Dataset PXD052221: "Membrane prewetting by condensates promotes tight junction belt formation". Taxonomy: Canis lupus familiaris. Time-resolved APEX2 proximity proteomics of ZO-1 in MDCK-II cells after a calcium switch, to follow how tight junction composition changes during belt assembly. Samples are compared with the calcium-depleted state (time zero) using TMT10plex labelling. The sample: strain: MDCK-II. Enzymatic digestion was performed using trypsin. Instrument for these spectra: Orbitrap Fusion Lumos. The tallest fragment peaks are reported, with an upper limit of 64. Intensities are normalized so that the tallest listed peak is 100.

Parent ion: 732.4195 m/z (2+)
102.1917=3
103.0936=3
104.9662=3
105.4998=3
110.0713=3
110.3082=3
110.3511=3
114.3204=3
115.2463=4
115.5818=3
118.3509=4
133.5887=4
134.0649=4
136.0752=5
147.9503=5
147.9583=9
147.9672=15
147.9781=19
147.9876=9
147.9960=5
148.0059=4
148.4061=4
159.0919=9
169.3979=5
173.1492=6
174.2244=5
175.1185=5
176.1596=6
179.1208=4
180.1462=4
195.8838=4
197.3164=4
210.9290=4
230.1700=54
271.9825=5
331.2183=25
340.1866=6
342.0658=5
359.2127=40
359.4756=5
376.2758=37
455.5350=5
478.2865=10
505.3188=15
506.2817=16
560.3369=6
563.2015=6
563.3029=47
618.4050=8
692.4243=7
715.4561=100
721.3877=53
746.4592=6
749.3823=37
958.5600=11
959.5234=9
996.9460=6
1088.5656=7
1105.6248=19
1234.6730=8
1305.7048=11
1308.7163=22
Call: (tmt)-EFGWPLEK(tmt)
P(correct): 0.99
Mods: a TMT 6/10/11-plex tag on the N-terminus and a TMT 6/10/11-plex tag on K8
Error: +1.3 ppm
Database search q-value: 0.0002
Protein match: Protein phosphatase Slingshot homolog 1 (SSH1, A0A8C0Z4A4)
Species: Canis lupus
Neutral mass: 1462.824 Da
Peak annotations: W immonium (159.0919) | tag ion (230.1700) | a1 (331.2183) | int PLE (340.1866) | b1 (359.2127) | y1 (376.2758) | a2 (478.2865) | y2 (505.3188) | b2 (506.2817) | b3 (563.3029) | y3 (618.4050) | y4 (715.4561) | a4 (721.3877) | b4 (749.3823) | y6 (958.5600) | b6 (959.5234) | b7 (1088.5656) | y7 (1105.6248)